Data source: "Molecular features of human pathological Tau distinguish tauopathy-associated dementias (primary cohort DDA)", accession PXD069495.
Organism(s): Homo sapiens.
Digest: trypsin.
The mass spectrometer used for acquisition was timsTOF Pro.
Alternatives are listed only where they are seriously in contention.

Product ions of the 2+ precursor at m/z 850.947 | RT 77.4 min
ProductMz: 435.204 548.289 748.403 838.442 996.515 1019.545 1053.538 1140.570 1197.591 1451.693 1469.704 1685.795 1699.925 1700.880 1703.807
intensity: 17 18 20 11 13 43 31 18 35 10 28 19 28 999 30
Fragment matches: 1019.545 y8 | 838.442 b8 | 1700.880 parent
Match: [Gln->pyro-Glu]-QASALIDRPAPFFER
Confidence in the match: 60%